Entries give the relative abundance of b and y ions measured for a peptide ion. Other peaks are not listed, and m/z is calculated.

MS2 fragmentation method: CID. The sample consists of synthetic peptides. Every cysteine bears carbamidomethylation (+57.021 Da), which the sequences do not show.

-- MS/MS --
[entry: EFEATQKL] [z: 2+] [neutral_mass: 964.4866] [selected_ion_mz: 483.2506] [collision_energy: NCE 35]
Peak	ProductMz	relative abundance	assignment
1	260.197	0.45	y2
2	277.118	0.07	b2
3	345.195	0.07	y6^2+
4	388.255	0.97	y3
5	406.161	0.04	b3
6	417.703	0.13	b7^2+
7	418.729	0.09	y7^2+
8	489.303	0.61	y4
9	560.340	1.00	y5
10	578.246	0.01	b5
11	689.383	0.39	y6
12	706.304	0.06	b6
13	834.399	0.12	b7

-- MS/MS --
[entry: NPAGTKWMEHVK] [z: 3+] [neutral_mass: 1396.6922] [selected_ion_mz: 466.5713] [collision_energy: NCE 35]
Peak	ProductMz	relative abundance	assignment
1	147.113	0.10	y1
2	246.181	0.16	y2
3	256.645	0.03	y4^2+
4	283.140	0.01	b3
5	285.156	0.13	b6^2+
6	322.165	0.11	y5^2+
7	340.162	0.02	b4
8	378.195	0.32	b7^2+
9	383.240	0.24	y3
10	415.205	0.30	y6^2+
11	441.209	0.06	b5
12	443.716	0.16	b8^2+
13	479.252	0.02	y7^2+
14	508.237	0.04	b9^2+
15	512.283	0.62	y4
16	529.776	0.03	y8^2+
17	558.287	0.13	y9^2+
18	569.304	0.73	b6
19	576.766	0.52	b10^2+
20	593.805	0.09	y10^2+
21	626.301	0.36	b11^2+
22	642.332	0.35	y11^2+
23	643.323	1.00	y5
24	755.383	0.10	b7
25	829.403	0.33	y6
26	886.424	0.02	b8
27	1015.467	0.01	b9

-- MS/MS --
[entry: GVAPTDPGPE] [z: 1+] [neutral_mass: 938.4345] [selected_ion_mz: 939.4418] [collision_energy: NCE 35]
Peak	ProductMz	relative abundance	assignment
1	302.135	0.03	y3
2	399.187	0.82	y4
3	514.214	0.05	y5
4	541.262	0.06	b6
5	638.314	0.01	b7
6	695.336	0.20	b8
7	712.315	1.00	y7
8	783.352	0.44	y8
9	792.389	0.11	b9

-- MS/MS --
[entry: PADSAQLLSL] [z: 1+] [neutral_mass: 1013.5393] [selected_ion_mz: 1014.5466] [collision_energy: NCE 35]
Peak	ProductMz	relative abundance	assignment
1	284.124	0.03	b3
2	371.156	0.10	b4
3	442.193	0.07	b5
4	570.252	0.32	b6
5	573.361	0.06	y5
6	644.398	0.02	y6
7	683.336	0.75	b7
8	796.420	1.00	b8
9	846.457	0.02	y8
10	883.452	0.90	b9

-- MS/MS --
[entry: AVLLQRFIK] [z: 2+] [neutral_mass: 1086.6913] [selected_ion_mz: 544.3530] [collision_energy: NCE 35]
Peak	ProductMz	relative abundance	assignment
1	171.113	0.08	b2
2	260.197	0.05	y2
3	284.197	0.19	b3
4	341.224	0.06	b6^2+
5	397.281	0.03	b4
6	402.758	0.17	y6^2+
7	407.265	0.06	y3
8	414.758	0.07	b7^2+
9	459.300	1.00	y7^2+
10	471.300	0.02	b8^2+
11	508.834	0.08	y8^2+
12	525.340	0.02	b5
13	563.366	0.12	y4
14	681.441	0.10	b6
15	691.425	0.36	y5
16	804.509	0.33	y6
17	828.509	0.28	b7
18	917.593	0.28	y7
19	941.593	0.58	b8

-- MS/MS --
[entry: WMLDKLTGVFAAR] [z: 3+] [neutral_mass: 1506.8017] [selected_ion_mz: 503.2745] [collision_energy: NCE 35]
Peak	ProductMz	relative abundance	assignment
1	175.119	0.04	y1
2	232.634	0.08	y4^2+
3	246.156	0.06	y2
4	282.169	0.02	y5^2+
5	310.679	0.03	y6^2+
6	317.193	0.13	y3
7	318.127	0.11	b2
8	361.203	0.04	y7^2+
9	394.212	0.03	b6^2+
10	417.745	0.08	y8^2+
11	431.211	0.05	b3
12	444.736	0.06	b7^2+
13	464.262	0.39	y4
14	473.247	0.07	b8^2+
15	481.793	0.15	y9^2+
16	522.781	0.07	b9^2+
17	539.306	0.15	y10^2+
18	546.238	0.04	b4
19	563.330	0.05	y5
20	596.315	1.00	b10^2+
21	620.352	0.13	y6
22	631.834	0.10	b11^2+
23	661.368	0.26	y12^2+
24	667.352	0.03	b12^2+
25	674.333	0.03	b5
26	721.399	0.06	y7
27	787.417	0.02	b6
28	834.483	0.03	y8
29	888.465	0.01	b7
30	945.486	0.01	b8
31	1044.555	0.01	b9

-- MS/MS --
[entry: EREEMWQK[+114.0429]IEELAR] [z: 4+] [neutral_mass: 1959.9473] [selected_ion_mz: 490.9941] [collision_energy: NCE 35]
Peak	ProductMz	relative abundance	assignment
1	175.119	0.19	y1
2	180.124	0.03	y3^2+
3	244.645	0.06	y4^2+
4	246.156	0.47	y2
5	272.622	0.03	b4^2+
6	286.151	0.03	b2
7	309.166	0.08	y5^2+
8	324.854	0.01	y7^3+
9	338.142	0.08	b5^2+
10	359.240	0.64	y3
11	365.708	0.15	y6^2+
12	367.540	0.08	y8^3+
13	411.189	0.26	b8^3+
14	415.194	0.09	b3
15	429.567	0.65	y9^3+
16	431.182	0.53	b6^2+
17	448.884	0.31	b9^3+
18	473.247	0.37	y10^3+
19	488.283	0.01	y4
20	495.211	0.05	b7^2+
21	516.261	0.03	y11^3+
22	534.912	0.30	b11^3+
23	544.236	0.21	b4
24	550.807	0.83	y8^2+
25	559.275	0.03	y12^3+
26	572.607	0.04	b12^3+
27	596.286	0.06	b13^3+
28	611.309	0.06	y13^3+
29	616.280	0.71	b8^2+
30	617.325	1.00	y5
31	643.846	0.68	y9^2+
32	672.822	0.48	b9^2+
33	675.277	0.35	b5
34	709.366	0.06	y10^2+
35	730.409	0.08	y6
36	737.343	0.28	b10^2+
37	801.865	0.43	b11^2+
38	861.356	0.08	b6
39	972.547	0.03	y7
40	989.415	0.03	b7